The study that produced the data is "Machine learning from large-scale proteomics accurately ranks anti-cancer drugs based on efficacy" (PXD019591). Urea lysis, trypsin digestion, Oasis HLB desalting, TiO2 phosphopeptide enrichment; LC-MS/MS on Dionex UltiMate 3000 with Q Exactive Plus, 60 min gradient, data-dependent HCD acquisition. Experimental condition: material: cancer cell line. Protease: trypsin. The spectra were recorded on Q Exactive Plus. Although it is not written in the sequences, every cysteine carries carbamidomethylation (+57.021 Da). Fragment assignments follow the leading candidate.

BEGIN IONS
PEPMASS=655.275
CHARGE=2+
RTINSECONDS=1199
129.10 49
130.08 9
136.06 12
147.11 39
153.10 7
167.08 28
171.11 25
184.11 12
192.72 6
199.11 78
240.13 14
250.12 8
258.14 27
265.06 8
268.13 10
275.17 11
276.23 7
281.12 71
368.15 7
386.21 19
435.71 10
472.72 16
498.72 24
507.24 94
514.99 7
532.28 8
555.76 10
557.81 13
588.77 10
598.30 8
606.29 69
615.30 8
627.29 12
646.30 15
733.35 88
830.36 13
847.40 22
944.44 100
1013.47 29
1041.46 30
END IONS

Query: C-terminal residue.
Lysine (K).

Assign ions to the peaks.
{"147.11": "y1 +K", "275.17": "y2 +Q", "532.28": "y4 +EQ", "733.35": "y6 +SN", "944.44": "y8 +PN", "472.72": "y8 2+", "199.11": "b2 +TP", "129.10": "y1-H2O", "130.08": "y1-NH3", "258.14": "y2-NH3", "830.36": "y7-NH3", "1013.47": "y9-H3PO4", "507.24": "y9-H3PO4 2+", "555.76": "y10-H3PO4 2+", "268.13": "b3-H3PO4", "171.11": "a2", "606.29": "p-H3PO4 2+", "265.06": "int. PS(+79.97)"}

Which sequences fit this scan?
TPS(+79.97)PNSNEQQK (confidence 99%)

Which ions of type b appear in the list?
b2.

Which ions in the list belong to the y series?
y1, y2, y4, y6 and y8.

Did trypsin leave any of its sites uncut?
None.